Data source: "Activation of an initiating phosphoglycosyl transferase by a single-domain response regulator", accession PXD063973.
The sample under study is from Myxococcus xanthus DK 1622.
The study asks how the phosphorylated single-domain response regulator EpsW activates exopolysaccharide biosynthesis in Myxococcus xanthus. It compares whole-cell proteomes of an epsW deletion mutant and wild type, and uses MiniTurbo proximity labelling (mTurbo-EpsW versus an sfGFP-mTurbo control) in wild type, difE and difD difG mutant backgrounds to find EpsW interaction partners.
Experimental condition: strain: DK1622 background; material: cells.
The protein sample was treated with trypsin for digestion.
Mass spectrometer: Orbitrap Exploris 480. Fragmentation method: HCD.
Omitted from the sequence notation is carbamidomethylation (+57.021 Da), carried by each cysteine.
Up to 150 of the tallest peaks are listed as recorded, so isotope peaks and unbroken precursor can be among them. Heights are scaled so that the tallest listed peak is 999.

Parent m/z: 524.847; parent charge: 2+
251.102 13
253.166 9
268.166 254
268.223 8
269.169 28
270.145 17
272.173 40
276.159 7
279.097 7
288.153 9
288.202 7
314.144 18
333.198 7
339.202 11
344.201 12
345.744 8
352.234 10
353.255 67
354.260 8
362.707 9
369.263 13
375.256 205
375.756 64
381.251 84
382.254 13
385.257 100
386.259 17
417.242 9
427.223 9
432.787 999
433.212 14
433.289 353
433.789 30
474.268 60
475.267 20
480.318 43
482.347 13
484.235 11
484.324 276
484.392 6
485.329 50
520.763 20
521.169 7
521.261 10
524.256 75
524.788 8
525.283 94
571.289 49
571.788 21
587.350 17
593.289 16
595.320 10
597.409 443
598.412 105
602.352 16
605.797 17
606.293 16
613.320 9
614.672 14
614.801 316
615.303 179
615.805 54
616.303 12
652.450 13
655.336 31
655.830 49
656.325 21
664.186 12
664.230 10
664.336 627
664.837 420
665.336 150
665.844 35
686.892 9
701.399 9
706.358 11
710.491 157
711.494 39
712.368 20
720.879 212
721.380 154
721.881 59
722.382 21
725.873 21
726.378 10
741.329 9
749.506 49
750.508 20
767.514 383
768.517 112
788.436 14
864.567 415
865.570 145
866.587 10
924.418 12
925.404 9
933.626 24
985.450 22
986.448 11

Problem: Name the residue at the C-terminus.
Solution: P, proline.

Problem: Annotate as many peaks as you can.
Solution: 432.79 [y8++], 597.41 [y5], 864.57 [y8], 767.51 [y7], 433.29 [y8++ isotope], 484.32 [y4], 268.17 [IPG internal], 710.49 [y6], 865.57 [y8 isotope], 768.52 [y7 isotope], 598.41 [y5 isotope], 385.26 [y3], 381.25 [IPGI internal], 485.33 [y4 isotope], 480.32 [PGIIV internal], 272.17 [y2], 711.49 [y6 isotope], 433.79 [y8++ 2nd isotope], 269.17 [IPG internal isotope], 933.63 [b9], 386.26 [y3 isotope], 482.35 [IVLR internal], 369.26 [VLR internal], 382.25 [IPGI internal isotope], 339.20 [b4]

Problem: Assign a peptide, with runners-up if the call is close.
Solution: AIPGIIVLRP
Certainty: 99%